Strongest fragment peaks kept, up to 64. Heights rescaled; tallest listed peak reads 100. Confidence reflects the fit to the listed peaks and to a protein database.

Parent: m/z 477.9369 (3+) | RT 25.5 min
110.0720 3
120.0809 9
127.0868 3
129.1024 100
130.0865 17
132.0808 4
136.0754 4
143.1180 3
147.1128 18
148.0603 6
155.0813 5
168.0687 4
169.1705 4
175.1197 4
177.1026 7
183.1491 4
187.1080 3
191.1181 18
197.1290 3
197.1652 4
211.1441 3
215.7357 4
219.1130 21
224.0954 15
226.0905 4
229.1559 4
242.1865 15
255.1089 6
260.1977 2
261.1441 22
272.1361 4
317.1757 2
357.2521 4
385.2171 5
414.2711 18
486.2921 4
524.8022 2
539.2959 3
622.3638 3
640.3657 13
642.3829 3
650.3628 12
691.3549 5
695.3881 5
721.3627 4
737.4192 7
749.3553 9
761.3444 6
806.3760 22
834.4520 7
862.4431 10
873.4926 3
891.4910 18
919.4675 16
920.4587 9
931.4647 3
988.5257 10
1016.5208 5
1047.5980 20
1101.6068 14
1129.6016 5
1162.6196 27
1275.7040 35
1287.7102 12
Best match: [+57.0215]-VLDRPGPPEGPLK - 85%; or anything else - 15%
Mods: carbamidomethylation on the N-terminus
Calculated mass: 1430.7882 Da
Mass error: +0.5 ppm
Matched intensity: 51%
Bond coverage: 10 of 12
Protein: Titin (Ttn, A2ASS6)
Precursor neutral mass: 1430.789 Da
Annotated peaks: a1 at 129.1024 | y12 at 1275.7040 | y11 at 1162.6196 | y10 at 1047.5980 | y1 at 147.1128 | y9 at 891.4910 | y4 at 414.2711 | y1-NH3 at 130.0865 | a2 at 242.1865 | y6 at 640.3657 | y7 at 737.4192 | internal-PG at 155.0813 | internal-LDR at 385.2171 | b6 at 695.3881 | internal-PL-CO at 183.1491 | y3 at 357.2521 | internal-DR at 272.1361 | internal-PL at 211.1441 | internal-PG-CO at 127.0868 | y9-H2O at 873.4926 | y2 at 260.1977

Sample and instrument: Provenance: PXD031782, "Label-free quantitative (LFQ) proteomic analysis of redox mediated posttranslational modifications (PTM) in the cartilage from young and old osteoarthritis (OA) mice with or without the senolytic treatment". Sample from Mus musculus. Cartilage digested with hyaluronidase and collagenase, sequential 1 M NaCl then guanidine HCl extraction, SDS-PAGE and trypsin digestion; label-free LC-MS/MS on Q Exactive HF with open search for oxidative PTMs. Conditions of this sample: strain: C57BL/6; material: knee joint cartilage; health: osteoarthritis (anterior cruciate ligament transection). Proteolysis was carried out with trypsin. Mass spectrometer used: Q Exactive HF.